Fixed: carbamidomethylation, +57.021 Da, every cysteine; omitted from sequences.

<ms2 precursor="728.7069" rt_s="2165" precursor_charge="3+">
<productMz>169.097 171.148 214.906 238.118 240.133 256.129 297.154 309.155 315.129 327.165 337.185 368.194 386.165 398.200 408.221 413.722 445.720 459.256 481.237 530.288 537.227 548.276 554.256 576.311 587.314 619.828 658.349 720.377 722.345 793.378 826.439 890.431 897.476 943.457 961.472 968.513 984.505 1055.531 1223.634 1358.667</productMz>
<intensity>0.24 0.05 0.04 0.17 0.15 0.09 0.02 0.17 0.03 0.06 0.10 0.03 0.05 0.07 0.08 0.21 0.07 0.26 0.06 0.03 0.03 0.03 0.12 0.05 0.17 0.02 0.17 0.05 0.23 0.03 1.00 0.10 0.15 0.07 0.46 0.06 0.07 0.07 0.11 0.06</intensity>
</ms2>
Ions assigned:
ion	m/z
y5	459.256
y6	530.288
y7	587.314
y8	658.349
y10	826.439
y10(2+)	413.722
y11	897.476
y12	968.513
y15	1223.634
b3	315.129
b4	386.165
b6	554.256
b8	722.345
b10	890.431
b11	961.472
b16	1358.667
b6-NH3	537.227
b11-H2O	943.457
int. AP	169.097
int. PAS-H2O	238.118
int. APA	240.133
int. PAS	256.129
int. PAAG	297.154
int. APAS	327.165
int. APAP	337.185
int. PAAGA	368.194
int. PASAA	398.200
int. PAPAA	408.221
Putative IDs:
1. QGQ(+0.98)APAPAPAAPASAAPAAGAPSGAK | 0.70
2. Q(+0.98)GQAPAPAPAAPASAAPAAGAPSGAK | 0.25
Protein match: Dihydrolipoamide acetyltransferase component of pyruvate dehydrogenase complex (A0A7M7IP70)
Measured neutral mass: 2183.099 Da

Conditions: Sample origin: Nasonia vitripennis. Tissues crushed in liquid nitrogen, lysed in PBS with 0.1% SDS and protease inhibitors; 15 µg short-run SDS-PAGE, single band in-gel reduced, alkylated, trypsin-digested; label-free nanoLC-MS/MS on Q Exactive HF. Protein digestion was performed with trypsin. Instrument of acquisition: Q Exactive HF.